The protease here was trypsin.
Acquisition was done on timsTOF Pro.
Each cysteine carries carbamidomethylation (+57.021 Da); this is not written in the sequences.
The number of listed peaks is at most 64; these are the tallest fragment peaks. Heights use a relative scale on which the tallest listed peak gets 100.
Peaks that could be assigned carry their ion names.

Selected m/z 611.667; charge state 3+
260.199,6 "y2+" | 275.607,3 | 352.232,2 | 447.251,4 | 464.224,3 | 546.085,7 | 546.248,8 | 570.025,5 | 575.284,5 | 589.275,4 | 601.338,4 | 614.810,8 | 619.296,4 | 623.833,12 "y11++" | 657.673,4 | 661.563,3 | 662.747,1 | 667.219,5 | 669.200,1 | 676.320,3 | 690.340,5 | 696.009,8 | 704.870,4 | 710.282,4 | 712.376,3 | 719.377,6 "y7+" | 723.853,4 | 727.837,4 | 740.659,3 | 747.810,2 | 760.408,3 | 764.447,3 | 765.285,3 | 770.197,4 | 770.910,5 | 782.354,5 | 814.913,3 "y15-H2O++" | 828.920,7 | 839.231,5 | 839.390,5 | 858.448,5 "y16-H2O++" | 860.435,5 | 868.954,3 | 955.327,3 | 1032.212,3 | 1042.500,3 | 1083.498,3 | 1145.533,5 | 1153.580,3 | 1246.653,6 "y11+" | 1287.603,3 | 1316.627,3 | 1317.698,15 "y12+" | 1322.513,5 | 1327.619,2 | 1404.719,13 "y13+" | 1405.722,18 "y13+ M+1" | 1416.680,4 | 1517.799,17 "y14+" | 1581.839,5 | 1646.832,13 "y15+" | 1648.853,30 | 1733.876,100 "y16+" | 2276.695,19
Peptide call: VSEISAERIEDATTALK
P(correct): 90%
Runners-up: n/a
Modified residues: none | Calculated mass: 1831.9527 Da